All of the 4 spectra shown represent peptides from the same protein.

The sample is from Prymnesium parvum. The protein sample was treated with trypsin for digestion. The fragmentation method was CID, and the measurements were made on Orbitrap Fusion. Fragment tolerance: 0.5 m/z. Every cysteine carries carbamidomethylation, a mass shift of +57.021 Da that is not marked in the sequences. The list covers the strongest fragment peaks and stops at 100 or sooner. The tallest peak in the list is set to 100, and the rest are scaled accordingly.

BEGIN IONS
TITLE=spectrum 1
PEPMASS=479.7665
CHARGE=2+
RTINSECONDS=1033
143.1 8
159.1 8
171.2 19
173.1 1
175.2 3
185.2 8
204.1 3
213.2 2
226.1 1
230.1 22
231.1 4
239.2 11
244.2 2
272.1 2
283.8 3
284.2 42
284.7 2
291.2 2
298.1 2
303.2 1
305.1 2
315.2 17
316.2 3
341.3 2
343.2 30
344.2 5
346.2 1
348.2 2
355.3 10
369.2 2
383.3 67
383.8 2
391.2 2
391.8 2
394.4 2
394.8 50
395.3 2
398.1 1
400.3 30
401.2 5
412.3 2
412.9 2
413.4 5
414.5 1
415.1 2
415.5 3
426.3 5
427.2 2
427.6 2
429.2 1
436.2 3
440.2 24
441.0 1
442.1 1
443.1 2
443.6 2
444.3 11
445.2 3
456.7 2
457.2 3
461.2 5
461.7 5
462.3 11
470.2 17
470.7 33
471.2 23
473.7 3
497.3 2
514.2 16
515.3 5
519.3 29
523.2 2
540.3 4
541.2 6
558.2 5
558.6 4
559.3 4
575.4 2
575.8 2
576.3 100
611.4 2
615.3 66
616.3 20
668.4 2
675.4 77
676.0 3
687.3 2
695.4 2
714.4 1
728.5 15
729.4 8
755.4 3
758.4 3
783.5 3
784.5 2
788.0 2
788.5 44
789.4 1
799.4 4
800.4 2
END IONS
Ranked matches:
#1 AVIVGGNGSGK (near certain)
Fragment matches: 576.3 y7 | 675.4 y8 | 383.3 b4 | 394.8 y9^2 | 788.5 y9 | 284.2 b3 | 470.7 prec-H2O^2 | 519.3 y6 | 440.2 b5 | 171.2 b2 | 444.3 y5-H2O or y10^2 | 462.3 y5 | 355.3 a4 | 143.1 a2 | 558.2 y7-H2O | 755.4 b9 | 204.1 y2 | 497.3 b6 | 348.2 y4 | 611.4 b7 | 789.4 y9 iso1

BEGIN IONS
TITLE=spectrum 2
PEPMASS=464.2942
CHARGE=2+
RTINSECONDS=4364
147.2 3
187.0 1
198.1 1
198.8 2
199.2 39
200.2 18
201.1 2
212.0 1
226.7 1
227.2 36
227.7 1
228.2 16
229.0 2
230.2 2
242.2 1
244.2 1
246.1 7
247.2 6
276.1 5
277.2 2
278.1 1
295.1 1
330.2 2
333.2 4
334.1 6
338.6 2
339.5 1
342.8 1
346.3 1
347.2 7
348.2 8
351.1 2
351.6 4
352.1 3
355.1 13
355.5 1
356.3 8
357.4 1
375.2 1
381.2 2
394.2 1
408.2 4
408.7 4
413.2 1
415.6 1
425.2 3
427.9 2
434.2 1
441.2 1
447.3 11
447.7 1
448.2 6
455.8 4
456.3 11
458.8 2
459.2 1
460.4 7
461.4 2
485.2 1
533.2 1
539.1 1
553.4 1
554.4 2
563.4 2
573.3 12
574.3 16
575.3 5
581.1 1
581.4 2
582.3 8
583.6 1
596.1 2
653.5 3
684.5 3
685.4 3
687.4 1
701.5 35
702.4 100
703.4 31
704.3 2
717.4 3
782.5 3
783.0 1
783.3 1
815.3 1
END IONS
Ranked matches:
#1 LIQLLAEK (near certain)
Fragment matches: 199.2 a2 | 227.2 b2 | 701.5 y6 | 355.1 b3 | 573.3 y5 | 456.3 prec-NH3^2 | 347.2 y3 | 460.4 y4 | 276.1 y2 | 147.2 y1 | 330.2 y3-NH3 | 461.4 y4 iso1 | 581.4 b5

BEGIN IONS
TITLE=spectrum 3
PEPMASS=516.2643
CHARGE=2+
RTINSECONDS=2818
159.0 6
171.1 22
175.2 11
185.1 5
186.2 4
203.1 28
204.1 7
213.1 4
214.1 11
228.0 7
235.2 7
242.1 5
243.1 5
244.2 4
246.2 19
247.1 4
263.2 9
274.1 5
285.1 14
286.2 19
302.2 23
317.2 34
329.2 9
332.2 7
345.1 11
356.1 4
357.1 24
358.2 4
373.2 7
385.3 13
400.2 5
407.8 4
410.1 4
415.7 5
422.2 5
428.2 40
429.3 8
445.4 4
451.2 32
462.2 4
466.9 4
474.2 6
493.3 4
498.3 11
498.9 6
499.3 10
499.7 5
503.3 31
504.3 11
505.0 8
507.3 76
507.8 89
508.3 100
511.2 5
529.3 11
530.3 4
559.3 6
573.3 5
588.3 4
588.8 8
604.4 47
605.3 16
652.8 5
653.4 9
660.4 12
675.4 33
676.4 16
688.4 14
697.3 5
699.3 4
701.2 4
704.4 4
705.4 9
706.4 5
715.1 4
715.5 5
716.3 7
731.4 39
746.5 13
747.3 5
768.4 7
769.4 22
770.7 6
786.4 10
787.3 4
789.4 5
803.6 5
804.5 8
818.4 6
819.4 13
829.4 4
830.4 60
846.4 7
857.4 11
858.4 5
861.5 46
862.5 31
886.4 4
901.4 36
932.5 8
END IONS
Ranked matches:
#1 VADAATWAAR (near certain)
Fragment matches: 507.3 prec-H2O^2 | 604.4 y5 | 861.5 y8 | 428.2 b5 | 317.2 y3 | 675.4 y6 | 503.3 y4 | 862.5 y8 iso1 | 357.1 b4 | 171.1 b2 | 286.2 b3 | 246.2 y2 | 605.3 y5 iso1 | 676.4 y6 iso1 | 746.5 y7 | 529.3 b6 | 504.3 y4 iso1 | 175.2 y1 | 857.4 b9 | 786.4 b8 | 329.2 a4 | 429.3 b5 iso1 | 932.5 y9 | 768.4 b8-H2O | 159.0 Imm-W | 697.3 b7-H2O | 858.4 b9 iso1 | 715.5 b7 | 400.2 a5 | 511.2 b6-H2O | 747.3 y7 iso1 | 410.1 b5-H2O | 530.3 b6 iso1 | 829.4 a9 | 358.2 b4 iso1 | 787.3 b8 iso1

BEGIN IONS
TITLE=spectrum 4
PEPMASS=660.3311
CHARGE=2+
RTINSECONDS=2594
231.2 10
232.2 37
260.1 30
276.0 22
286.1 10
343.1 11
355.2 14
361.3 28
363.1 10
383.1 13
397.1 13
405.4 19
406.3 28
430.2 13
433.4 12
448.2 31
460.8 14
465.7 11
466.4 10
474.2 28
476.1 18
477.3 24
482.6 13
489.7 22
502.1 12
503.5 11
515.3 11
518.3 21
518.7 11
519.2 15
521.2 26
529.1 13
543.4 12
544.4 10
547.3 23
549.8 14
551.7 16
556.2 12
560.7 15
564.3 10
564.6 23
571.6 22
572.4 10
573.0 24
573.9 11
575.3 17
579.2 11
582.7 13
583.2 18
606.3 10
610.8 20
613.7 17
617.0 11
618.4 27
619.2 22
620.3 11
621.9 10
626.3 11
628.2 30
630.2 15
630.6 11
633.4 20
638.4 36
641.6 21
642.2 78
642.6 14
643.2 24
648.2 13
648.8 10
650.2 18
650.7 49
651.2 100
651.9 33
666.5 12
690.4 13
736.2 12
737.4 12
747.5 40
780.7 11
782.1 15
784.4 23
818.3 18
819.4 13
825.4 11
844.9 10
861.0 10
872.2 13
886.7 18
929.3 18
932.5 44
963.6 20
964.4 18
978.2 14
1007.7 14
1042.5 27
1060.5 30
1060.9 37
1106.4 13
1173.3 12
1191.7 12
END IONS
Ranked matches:
#1 CVQNAEVASTLK (near certain)
Fragment matches: 651.2 prec-H2O^2 | 932.5 y9 | 747.5 y7 | 232.2 a2 | 1060.9 y10 | 448.2 y4 | 260.1 b2 or y2 | 474.2 a4 | 361.3 y3 | 618.4 y6 | 1042.5 b10-H2O or y10-H2O | 784.4 b7-NH3 | 818.3 y8 | 556.2 b5-NH3 | 502.1 b4

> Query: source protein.
ABC transporter domain-containing protein (AB1Y20_015341, A0AB34K0K0).

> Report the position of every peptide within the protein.
LIQLLAEK (239-246), VADAATWAAR (250-259), CVQNAEVASTLK (345-356), AVIVGGNGSGK (921-931).

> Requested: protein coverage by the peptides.
Sequence coverage: 41/1194 residues, 3%.